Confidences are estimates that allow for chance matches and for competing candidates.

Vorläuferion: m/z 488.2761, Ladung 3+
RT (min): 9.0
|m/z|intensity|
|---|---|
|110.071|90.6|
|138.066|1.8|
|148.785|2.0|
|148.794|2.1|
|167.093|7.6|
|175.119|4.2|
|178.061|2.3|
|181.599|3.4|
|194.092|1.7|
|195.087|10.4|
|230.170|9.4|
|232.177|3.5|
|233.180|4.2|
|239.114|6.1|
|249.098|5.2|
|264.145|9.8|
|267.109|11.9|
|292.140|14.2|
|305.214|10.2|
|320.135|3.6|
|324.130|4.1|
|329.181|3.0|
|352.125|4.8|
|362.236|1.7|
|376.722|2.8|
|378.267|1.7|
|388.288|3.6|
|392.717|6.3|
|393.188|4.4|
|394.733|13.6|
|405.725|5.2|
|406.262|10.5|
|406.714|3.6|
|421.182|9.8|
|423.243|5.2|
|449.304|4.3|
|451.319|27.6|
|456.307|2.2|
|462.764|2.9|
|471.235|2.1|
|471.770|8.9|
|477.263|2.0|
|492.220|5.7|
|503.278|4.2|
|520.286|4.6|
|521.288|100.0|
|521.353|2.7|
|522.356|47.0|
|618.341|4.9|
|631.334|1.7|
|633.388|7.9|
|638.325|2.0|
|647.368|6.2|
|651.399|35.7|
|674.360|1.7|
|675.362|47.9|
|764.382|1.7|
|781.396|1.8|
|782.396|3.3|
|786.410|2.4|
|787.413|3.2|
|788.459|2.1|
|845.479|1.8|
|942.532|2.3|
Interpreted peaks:
- y1 +K(+304.21), 451.319
- y2 +A, 522.356
- y3 +E, 651.399
- y4 +H, 788.459
- y4²⁺, 394.733
- y5 +G, 845.479
- y5²⁺, 423.243
- y6 +P, 942.532
- y6²⁺, 471.770
- b1 +(+304.21)-T, 406.262
- b2 +D, 521.288
- b3 +P, 618.341
- b4 +G, 675.362
- b5²⁺ +H, 406.714
- b6²⁺ +E, 471.235
- y3-H2O, 633.388
- y6-H2O²⁺, 462.764
- b2-H2O, 503.278
- a1, 378.267
- a4, 647.368
- int GH-CO, 167.093
- int GH, 195.087
- int HE-CO, 239.114
- int HE-H2O, 249.098
- int HE, 267.109
- int PGH, 292.140
- int GHE, 324.130
- int PGHE, 421.182
- int PGHEA, 492.220
- H immonium, 110.071
- tag ion, 305.214
Interpretation: (+304.21)-TDPGHEAK(+304.21) [0.99]
Mods: a TMTpro tag on the N-terminus and a TMTpro tag on K8
Monoisotopic mass: 1461.8073 Da
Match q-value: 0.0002
Stretches of unproven order: none

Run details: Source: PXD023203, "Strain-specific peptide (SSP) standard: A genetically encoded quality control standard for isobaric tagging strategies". The sample was obtained from Mus musculus. Conditions of this sample: material: liver; mixed channels: liver from 8 mouse strains (129S1/SvImJ, A/J, C57BL/6J, CAST/EiJ, NOD/ShiLtJ, NZO/HlLtJ, PWK/PhJ, WSB/EiJ). Digest: trypsin. MS instrument: Orbitrap Eclipse | fragmentation: HCD.